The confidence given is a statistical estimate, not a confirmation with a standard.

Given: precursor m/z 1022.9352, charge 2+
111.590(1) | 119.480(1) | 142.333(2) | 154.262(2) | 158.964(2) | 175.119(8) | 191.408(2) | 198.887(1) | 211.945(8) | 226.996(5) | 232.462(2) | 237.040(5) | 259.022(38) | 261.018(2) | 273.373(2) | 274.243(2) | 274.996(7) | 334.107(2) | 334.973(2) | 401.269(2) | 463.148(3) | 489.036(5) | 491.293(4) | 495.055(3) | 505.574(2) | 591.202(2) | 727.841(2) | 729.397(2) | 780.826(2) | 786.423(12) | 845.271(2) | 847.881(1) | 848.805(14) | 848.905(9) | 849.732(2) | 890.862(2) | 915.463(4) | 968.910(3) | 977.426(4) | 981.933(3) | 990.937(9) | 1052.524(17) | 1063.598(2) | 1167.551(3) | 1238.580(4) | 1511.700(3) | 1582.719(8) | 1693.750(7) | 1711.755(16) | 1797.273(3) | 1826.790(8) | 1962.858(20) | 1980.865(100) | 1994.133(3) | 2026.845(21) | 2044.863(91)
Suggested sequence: M[Oxidation]ADEAGSEADHEGTHSTKR - 0.99
Mods: oxidation on M1
Formula: C79H125N27O35S
Share of listed intensity explained: 42%
Protein: Fibrinogen alpha chain (FGA, P02671)
Location: 603-621
Organism: Homo sapiens
Neutral mass: 2043.856 Da
Order not shown by the fragments: M1-A2, S7-E8, T14-H15, S16-K18
Annotated peaks: 175.12 -> y(1)+, 334.11 -> b(3)+, 463.15 -> b(4)+, 491.29 -> y(4)+, 591.20 -> b(6)+, 727.84 -> y(13)++, 729.40 -> y(6)+, 786.42 -> y(7)+, 847.88 -> y(16)-NH3++, 915.46 -> y(8)+, 990.94 -> precursor-CH4SO++, 1052.52 -> y(9)+, 1167.55 -> y(10)+, 1238.58 -> y(11)+, 1511.70 -> y(14)+, 1582.72 -> y(15)+, 1693.75 -> y(16)-H2O+, 1711.76 -> y(16)+, 1826.79 -> y(17)+, 2044.86 -> precursor+

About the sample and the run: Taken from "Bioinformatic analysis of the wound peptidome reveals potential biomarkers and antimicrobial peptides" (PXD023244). The sample analysed here came from Homo sapiens. Sample details: material: wound fluid; method: Q Exactive HF-X, label free, data-dependent acquisition. Data were acquired on peptides that had not been treated with a protease.